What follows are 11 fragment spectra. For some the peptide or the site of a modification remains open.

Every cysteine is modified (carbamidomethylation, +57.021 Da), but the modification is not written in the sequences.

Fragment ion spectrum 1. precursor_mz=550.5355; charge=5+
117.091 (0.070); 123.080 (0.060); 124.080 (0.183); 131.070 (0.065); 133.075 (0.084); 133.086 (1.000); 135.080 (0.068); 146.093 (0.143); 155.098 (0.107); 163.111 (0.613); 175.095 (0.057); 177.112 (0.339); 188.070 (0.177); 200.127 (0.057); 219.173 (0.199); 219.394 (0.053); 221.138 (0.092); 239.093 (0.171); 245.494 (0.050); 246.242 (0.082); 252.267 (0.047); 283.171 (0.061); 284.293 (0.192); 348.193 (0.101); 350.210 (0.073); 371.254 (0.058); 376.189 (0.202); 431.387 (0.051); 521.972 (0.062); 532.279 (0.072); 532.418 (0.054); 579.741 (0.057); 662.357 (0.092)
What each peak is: -
Proposed peptide: not identified

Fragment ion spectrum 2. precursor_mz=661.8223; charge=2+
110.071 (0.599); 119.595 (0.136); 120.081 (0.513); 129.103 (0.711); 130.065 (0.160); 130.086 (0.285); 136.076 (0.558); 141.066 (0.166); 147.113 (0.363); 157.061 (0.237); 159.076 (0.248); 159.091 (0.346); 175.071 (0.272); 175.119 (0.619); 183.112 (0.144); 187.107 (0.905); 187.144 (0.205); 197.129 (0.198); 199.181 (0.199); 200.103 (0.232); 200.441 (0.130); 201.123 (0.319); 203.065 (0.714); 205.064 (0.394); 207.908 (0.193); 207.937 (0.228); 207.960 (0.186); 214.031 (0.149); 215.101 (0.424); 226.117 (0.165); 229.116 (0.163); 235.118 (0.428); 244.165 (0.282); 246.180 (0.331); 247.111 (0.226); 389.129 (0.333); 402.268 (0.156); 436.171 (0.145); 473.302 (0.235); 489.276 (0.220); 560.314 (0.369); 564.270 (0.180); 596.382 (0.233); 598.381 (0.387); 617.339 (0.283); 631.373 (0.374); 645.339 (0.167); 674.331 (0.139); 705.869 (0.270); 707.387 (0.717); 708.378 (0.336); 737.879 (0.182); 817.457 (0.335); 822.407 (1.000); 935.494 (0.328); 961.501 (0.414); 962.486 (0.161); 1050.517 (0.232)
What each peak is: 147.11 is y1, 246.18 is y2, 402.27 is y4, 473.30 is y5, 631.37 is y7, 817.46 is y8, 961.50 is y10, 215.10 is b2, 129.10 is y1-H2O, 130.09 is y1-NH3, 187.11 is a2, 200.10 is internal-AAG, 159.09 is imm(W)
Proposed peptide: DVM(+15.99)GSWSAAGVVK
Confidence: 95%
Next best: none
Elemental formula: C57H91N15O19S | Intensity explained: 27% | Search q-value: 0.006

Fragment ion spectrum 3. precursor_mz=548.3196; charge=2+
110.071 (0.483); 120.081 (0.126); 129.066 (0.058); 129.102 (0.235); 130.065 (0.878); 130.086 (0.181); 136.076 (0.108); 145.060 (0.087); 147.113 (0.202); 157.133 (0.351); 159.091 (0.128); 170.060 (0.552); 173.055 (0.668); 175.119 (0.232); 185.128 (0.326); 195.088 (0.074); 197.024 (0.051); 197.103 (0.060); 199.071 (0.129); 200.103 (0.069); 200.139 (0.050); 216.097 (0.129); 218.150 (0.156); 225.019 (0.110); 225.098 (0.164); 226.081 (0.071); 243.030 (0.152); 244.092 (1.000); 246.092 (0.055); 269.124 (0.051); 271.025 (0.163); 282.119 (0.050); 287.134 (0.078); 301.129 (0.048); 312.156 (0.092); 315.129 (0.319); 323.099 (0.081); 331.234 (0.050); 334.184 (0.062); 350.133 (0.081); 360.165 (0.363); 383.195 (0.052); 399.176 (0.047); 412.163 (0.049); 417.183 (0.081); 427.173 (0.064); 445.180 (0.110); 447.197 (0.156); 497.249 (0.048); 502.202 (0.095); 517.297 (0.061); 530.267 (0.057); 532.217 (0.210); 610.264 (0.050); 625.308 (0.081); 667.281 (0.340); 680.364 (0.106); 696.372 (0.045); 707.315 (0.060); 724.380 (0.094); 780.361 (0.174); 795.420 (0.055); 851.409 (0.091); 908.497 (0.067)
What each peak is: -
Proposed peptide: unidentified

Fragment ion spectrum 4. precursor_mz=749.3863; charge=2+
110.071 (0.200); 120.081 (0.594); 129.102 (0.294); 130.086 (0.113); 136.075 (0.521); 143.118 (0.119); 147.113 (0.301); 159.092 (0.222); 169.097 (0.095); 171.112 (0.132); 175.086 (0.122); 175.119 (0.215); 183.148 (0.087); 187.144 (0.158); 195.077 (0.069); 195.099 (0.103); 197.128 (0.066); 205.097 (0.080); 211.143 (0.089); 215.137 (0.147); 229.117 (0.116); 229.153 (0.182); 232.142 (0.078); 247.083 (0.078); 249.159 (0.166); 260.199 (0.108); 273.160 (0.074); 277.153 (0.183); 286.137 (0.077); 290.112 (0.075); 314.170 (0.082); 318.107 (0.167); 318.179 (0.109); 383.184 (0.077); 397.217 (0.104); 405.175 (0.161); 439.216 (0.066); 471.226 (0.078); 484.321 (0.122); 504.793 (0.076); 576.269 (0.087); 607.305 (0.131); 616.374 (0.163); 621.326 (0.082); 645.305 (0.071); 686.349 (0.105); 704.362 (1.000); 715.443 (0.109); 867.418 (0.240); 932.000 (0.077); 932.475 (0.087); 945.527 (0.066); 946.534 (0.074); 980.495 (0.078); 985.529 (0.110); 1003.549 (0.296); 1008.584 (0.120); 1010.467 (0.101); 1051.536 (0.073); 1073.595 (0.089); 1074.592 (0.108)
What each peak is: 147.11 is y1, 607.31 is y5, 704.36 is y6, 867.42 is y7, 980.50 is y8, 1051.54 is y9, 205.10 is b2, 318.18 is b3, 129.10 is y1-H2O, 130.09 is y1-NH3, 686.35 is y6-H2O, 314.17 is internal-LEA, 120.08 is imm(F), 136.08 is imm(Y)
Proposed peptide: FGLEALYPPFESK
Confidence: 99%
Next best: none
Elemental formula: C73H104N14O20 | Intensity explained: 41% | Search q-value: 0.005

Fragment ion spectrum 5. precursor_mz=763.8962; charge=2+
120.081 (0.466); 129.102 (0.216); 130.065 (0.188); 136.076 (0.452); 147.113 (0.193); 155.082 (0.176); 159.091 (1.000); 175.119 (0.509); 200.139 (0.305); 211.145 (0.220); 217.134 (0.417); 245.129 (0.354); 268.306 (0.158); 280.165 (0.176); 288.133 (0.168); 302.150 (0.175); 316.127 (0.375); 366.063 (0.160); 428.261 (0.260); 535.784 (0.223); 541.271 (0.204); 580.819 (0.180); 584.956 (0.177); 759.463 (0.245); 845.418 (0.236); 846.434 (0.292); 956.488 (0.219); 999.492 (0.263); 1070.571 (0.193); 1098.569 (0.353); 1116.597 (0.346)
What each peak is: -
Proposed peptide: unassigned

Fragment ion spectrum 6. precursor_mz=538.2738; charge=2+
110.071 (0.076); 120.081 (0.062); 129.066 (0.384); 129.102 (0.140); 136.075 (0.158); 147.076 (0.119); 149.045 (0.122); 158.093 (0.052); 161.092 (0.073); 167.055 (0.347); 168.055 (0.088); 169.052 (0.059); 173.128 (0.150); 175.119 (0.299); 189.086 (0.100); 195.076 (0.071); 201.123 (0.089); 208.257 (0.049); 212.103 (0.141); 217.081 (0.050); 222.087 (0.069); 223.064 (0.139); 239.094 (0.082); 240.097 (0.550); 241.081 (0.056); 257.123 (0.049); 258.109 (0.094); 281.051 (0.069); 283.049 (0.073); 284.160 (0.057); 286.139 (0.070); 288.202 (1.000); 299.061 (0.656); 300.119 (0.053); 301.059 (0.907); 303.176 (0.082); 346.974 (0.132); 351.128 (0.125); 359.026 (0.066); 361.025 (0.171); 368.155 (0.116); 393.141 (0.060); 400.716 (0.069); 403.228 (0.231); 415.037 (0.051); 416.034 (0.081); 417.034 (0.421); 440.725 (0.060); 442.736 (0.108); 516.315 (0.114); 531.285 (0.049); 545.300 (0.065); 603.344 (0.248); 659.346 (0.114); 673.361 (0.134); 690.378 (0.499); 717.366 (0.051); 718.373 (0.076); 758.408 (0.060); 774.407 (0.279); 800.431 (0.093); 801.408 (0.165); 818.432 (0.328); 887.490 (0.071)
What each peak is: 175.12 is y1, 288.20 is y2, 403.23 is y3, 516.32 is y4, 603.34 is y5, 690.38 is y6, 818.43 is y7, 258.11 is b2, 158.09 is y1-NH3, 800.43 is y7-H2O, 801.41 is y7-NH3, 400.72 is y7-H2O++, 240.10 is b2-H2O, 241.08 is b2-NH3, 368.16 is b3-H2O
Proposed peptide: EQQSSLDLR
Confidence: 99%
Next best: none
Elemental formula: C43H74N14O18 | Intensity explained: 37% | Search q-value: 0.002

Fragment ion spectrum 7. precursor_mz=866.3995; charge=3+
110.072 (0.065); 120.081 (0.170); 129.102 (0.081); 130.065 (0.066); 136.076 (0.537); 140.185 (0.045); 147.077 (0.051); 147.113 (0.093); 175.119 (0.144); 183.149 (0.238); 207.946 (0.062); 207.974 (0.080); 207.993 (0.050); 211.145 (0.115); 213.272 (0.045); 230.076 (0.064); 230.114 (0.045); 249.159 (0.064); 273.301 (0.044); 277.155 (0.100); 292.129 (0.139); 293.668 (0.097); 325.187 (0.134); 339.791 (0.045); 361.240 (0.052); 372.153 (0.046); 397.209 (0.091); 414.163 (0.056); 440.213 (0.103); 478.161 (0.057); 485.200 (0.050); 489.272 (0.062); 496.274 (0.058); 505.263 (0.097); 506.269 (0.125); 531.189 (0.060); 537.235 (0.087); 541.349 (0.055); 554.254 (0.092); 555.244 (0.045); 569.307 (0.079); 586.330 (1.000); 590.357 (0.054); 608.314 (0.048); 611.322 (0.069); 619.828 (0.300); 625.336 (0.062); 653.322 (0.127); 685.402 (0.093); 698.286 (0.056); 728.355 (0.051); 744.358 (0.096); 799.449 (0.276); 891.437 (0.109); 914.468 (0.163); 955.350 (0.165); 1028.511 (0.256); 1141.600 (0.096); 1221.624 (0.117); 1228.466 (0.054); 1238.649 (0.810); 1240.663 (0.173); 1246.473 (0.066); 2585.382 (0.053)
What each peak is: -
Proposed peptide: not identified

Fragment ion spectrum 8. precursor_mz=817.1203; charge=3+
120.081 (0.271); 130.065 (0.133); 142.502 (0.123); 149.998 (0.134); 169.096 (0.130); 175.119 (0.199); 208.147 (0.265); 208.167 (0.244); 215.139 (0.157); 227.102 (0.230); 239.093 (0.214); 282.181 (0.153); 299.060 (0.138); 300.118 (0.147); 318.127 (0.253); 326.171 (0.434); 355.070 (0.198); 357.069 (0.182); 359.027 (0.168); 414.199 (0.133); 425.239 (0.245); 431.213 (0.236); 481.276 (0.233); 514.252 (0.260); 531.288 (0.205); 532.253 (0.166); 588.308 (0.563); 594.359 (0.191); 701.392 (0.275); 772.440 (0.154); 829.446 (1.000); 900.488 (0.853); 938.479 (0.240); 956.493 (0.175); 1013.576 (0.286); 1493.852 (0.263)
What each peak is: 175.12 is y1, 531.29 is y4, 588.31 is y5, 701.39 is y6, 772.44 is y7, 829.45 is y8, 900.49 is y9, 1013.58 is y10, 1493.85 is y15, 318.13 is b3, 431.21 is b4, 532.25 is b5, 956.49 is b9, 300.12 is b3-H2O, 514.25 is b5-H2O, 938.48 is b9-H2O, 169.10 is internal-PA, 215.14 is internal-LT, 227.10 is internal-PE, 282.18 is internal-PAL, 326.17 is internal-PEV, 414.20 is internal-IGDQ, 425.24 is internal-PEVV, 481.28 is internal-PALAQ, 594.36 is internal-PALAQL
Proposed peptide: TSELTPEVVPALAQLAGAIGDQIR
Confidence: 99%
Next best: none
Elemental formula: C107H181N29O36 | Intensity explained: 78% | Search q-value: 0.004

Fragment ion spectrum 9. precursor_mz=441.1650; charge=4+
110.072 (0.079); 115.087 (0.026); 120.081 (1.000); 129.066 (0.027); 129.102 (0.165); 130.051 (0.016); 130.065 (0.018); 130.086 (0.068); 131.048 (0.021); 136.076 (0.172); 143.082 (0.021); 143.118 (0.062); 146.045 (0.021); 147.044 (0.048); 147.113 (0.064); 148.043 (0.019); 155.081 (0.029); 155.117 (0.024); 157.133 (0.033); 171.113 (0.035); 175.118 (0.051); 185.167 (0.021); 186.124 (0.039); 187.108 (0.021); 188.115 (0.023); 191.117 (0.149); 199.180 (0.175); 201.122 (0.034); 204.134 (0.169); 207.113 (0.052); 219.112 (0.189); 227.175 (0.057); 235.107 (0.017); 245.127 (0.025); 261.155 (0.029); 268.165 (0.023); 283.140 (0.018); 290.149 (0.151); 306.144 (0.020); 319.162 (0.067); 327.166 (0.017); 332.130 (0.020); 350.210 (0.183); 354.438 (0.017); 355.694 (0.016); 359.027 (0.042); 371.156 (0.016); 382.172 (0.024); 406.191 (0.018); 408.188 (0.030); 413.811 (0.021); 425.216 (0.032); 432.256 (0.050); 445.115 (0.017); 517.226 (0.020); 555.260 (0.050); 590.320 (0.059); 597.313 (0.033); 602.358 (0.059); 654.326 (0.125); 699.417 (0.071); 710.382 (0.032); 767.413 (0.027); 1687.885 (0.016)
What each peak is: -
Proposed peptide: none found

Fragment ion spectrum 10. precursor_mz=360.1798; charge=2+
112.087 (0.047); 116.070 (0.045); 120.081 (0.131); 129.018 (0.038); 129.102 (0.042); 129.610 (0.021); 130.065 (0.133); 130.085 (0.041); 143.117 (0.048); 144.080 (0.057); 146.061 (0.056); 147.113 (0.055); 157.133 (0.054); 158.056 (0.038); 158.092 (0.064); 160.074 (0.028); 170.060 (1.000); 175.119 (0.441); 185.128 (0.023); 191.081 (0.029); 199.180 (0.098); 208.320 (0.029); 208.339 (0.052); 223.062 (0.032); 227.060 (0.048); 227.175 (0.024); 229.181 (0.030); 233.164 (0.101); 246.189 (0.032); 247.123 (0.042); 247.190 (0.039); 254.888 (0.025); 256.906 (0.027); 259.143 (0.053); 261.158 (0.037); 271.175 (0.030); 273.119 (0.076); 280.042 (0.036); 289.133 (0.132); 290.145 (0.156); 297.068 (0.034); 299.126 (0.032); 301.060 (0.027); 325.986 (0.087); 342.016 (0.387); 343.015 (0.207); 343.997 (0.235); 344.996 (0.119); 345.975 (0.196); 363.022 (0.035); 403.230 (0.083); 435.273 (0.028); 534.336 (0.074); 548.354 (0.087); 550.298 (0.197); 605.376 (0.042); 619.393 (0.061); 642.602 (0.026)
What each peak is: -
Proposed peptide: not identified

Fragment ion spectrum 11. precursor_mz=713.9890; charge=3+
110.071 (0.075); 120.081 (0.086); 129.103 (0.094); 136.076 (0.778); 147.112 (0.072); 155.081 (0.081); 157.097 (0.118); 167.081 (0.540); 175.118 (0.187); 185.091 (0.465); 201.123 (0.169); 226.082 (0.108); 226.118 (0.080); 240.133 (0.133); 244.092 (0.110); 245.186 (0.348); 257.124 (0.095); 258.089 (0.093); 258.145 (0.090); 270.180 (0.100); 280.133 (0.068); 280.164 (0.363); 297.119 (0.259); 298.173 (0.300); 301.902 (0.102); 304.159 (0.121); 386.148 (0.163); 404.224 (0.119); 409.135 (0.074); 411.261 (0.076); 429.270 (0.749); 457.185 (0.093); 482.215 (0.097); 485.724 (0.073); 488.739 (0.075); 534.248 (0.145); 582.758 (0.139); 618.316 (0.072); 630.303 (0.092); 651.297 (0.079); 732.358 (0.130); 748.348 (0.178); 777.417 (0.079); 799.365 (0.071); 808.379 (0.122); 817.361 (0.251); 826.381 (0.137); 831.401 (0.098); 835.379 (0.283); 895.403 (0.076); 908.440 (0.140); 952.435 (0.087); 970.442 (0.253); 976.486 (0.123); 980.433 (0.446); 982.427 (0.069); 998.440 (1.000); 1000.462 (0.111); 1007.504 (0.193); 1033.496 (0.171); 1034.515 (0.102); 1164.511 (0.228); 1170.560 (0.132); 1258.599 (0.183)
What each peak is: 175.12 is y1, 404.22 is y3, 618.32 is y5, 732.36 is y6, 976.49 is y8, 488.74 is y8++, 1033.50 is y9, 1258.60 is y11, 297.12 is b3, 970.44 is y17-H2O++, 409.14 is b4-NH3, 155.08 is a2, 120.08 is imm(F)
Proposed peptide: (-17.03)-QANEPCQAPQGPFNVDTQR
Confidence: 90%
Next best: none
Elemental formula: C89H134N28O32S | Intensity explained: 15% | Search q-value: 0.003

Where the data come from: Proteins were digested with trypsin. Instrument used: Q Exactive. Fragmentation used: HCD.